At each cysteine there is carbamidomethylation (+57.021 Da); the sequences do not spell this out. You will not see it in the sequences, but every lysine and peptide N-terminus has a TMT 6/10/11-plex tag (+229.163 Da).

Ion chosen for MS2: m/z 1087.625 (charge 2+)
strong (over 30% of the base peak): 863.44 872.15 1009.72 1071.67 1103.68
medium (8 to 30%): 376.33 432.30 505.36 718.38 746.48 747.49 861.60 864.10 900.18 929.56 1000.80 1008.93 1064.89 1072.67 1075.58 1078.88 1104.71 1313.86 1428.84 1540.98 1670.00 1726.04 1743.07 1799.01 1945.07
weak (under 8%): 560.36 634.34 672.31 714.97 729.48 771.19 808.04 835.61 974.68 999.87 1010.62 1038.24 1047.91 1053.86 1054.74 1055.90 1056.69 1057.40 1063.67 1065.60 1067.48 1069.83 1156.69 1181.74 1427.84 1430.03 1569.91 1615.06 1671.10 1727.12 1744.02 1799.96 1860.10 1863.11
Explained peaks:
376.33	y(1) +K
505.36	y(2) +E
634.34	y(3) +E
747.49	y(4) +L
861.60	y(5) +N
974.68	y(6) +L
1071.67	y(7) +P
1428.84	y(8) +K
1615.06	y(9) +W
808.04	y(9)++
1743.07	y(10) +Q
872.15	y(10)++
929.56	y(11)++ +D
432.30	b(2) +SD
560.36	b(3) +Q
746.48	b(4) +W
1103.68	b(5) +K
1313.86	b(7) +PL
1427.84	b(8) +N
1540.98	b(9) +L
771.19	b(9)++
1670.00	b(10) +E
835.61	b(10)++
1799.01	b(11) +E
900.18	b(11)++
1726.04	y(10)-NH3
718.38	a(4)
1075.58	a(5)
1078.88	precursor-H2O++
1072.67	y(7) iso1
1104.71	b(5) iso1
1430.03	y(8) iso1
1671.10	b(10) iso1
1727.12	y(10)-NH3 iso1
1744.02	y(10) iso1
1799.96	b(11) iso1
Possible sequences:
1) SDQWKPLNLEEK (very strong)
Modified residues: only the fixed ones
Elemental formula: C90[13C]12H163N20[15N]3O28
Monoisotopic mass: 2173.2352 Da
Backbone bonds with an ion: 11 of 11
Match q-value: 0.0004
Protein: Eukaryotic translation initiation factor 4 gamma 1 (EIF4G1, Q04637)
Protein's organism: Homo sapiens
Order taken from the database: none

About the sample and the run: Species sampled: Homo sapiens. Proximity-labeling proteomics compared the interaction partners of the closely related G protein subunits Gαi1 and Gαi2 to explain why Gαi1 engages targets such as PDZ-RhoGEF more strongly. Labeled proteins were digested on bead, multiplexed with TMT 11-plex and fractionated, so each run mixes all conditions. The proteins underwent trypsin digestion. Acquired on Orbitrap Fusion with CID. Fragment tolerance: 0.5 m/z.